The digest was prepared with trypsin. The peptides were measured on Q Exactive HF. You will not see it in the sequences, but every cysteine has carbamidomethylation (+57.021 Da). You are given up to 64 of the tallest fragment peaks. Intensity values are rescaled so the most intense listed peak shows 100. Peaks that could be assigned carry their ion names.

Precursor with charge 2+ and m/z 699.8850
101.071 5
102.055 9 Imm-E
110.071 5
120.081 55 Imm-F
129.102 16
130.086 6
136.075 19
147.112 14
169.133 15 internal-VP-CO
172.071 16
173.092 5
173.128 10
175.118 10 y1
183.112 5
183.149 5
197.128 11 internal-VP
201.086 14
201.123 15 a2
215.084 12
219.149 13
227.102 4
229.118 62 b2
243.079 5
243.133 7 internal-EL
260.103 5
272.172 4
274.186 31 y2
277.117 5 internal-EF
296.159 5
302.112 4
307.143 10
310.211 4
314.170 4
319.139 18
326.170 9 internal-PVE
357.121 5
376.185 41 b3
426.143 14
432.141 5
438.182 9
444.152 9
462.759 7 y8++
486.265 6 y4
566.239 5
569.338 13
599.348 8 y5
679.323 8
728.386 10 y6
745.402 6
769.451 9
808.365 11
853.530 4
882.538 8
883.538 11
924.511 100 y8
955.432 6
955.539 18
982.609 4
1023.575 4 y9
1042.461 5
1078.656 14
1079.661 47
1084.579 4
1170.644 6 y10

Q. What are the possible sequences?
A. VEFVPVELPDVR
Probability correct: 99%
Looks chimeric with: NGFPVLTVPLPSR/2 at m/z 698.90, with b2 (172.07), b3 (319.14), y5 (569.34), y7 (769.45), y8 (882.54), y10 (1078.66)